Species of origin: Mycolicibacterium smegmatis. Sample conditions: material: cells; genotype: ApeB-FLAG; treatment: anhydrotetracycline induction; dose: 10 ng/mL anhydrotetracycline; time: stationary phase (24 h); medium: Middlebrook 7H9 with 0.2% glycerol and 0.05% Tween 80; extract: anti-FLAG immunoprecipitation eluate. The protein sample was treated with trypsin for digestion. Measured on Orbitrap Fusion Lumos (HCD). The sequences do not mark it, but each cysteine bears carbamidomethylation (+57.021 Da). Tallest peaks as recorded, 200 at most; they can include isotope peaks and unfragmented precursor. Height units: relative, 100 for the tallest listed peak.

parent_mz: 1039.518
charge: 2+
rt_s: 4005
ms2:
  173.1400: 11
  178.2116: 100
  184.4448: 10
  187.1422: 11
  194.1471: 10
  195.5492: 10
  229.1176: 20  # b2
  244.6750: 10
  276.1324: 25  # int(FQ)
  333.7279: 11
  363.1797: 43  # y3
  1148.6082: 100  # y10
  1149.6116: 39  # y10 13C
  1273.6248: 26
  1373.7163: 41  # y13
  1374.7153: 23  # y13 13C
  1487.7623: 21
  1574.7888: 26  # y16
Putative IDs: {"VEFQSGGPGAPALYLLDGMR": 0.90}
Modifications: none | Matched intensity: 59% | Backbone bonds with an ion: 5 of 19 | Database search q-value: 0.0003 | Protein: Esterase (MSMEI_6230, I7GFQ8) | Residues: 67-86 | Observed mass: 2077.021 Da